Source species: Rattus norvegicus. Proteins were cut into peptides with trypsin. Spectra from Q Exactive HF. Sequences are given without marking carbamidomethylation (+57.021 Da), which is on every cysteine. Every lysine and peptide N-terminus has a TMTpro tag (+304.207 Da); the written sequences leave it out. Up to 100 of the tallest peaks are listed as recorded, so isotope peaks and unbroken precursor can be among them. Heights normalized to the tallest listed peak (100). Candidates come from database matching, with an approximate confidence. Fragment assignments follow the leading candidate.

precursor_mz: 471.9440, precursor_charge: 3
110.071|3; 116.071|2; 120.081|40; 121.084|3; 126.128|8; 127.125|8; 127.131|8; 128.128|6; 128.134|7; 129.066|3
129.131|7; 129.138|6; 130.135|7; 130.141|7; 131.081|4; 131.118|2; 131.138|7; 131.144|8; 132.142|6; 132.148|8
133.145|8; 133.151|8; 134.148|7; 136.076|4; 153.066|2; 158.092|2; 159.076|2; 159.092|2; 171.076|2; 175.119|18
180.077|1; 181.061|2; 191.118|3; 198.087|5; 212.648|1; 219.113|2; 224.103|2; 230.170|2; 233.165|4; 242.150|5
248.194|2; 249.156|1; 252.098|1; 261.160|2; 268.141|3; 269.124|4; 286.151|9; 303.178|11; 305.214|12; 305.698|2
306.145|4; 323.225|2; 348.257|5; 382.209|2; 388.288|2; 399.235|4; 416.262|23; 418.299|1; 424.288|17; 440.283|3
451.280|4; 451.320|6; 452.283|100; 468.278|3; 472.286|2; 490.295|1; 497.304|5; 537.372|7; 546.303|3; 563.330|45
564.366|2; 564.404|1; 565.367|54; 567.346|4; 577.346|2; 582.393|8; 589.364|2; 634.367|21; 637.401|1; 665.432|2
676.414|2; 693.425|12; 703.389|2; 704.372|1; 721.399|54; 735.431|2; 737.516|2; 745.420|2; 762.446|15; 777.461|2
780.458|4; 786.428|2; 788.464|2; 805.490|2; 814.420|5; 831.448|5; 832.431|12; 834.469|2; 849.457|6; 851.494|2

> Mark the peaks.
y(1) +R 175.119 | y(2) +Q 303.178 | y(3) +L 416.262 | y(4) +F 563.330 | y(5) +A 634.367 | y(6) +S 721.399 | y(7) +Q 849.457 | b(1) +F 452.283 | b(2) +L 565.367 | b(3) +Q 693.425 | b(4) +S 780.458 | b(5) +A 851.494 | y(1)-17 158.092 | y(2)-17 286.151 | y(3)-17 399.235 | y(4)-17 546.303 | y(6)-18 703.389 | y(6)-17 704.372 | y(7)-18 831.448 | y(7)-17 832.431 | b(4)-18 762.446 | b(5)-17 834.469 | a(1) 424.288 | a(2) 537.372 | a(3) 665.432 | int(SA-28) 131.081 | int(SA) 159.076 | int(AF-28) 191.118 | int(AF) 219.113 | int(FL-28) 233.165 | int(LQ) 242.150 | int(FL) 261.160 | int(SAF) 306.145 | imm F 120.081 | tag ion 305.214 | reporter 126.128 | reporter 127.125 | reporter 127.131 | reporter 128.128 | reporter 128.134 | reporter 129.131 | reporter 129.138 | reporter 130.135 | reporter 130.141 | reporter 131.138 | reporter 131.144 | reporter 132.142 | reporter 132.148 | reporter 133.145 | reporter 133.151 | reporter 134.148 | imm F iso1 121.084

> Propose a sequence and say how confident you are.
{"FLQSAFLQR": 0.99}

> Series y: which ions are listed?
y1, y2, y3, y4, y5, y6 and y7.